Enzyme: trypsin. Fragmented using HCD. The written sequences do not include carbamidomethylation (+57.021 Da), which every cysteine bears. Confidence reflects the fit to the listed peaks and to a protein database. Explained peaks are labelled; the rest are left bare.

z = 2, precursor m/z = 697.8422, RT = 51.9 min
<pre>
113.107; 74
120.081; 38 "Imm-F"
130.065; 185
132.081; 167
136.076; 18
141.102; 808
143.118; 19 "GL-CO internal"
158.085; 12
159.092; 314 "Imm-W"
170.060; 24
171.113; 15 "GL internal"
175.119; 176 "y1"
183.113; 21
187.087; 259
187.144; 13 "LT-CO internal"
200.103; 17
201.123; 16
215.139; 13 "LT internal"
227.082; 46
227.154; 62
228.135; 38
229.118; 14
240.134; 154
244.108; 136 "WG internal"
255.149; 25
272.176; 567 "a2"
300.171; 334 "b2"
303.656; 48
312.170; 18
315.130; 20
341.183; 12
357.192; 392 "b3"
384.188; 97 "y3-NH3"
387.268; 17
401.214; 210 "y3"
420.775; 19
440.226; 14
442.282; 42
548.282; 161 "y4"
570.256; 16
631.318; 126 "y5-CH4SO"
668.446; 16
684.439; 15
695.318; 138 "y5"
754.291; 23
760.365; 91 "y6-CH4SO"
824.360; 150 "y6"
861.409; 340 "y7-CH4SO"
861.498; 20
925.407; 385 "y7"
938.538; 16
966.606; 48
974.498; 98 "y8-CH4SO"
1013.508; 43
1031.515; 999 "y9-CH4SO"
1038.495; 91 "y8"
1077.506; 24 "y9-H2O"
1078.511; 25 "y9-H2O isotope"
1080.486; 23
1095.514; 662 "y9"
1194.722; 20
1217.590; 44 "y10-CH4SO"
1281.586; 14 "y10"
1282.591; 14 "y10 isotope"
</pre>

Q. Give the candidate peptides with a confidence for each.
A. LWGLTEM(+15.99)FPER
Estimated confidence: high, 99%

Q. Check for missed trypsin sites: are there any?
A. There are none.

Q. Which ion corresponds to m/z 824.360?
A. m/z 824.360 corresponds to y6, i.e. the last 6 residues (EMFPER), charge 1+.

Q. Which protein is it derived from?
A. Mitochondrial import receptor subunit TOM22 homolog (TOMM22, Q9NS69, Homo sapiens), residues 48 to 58.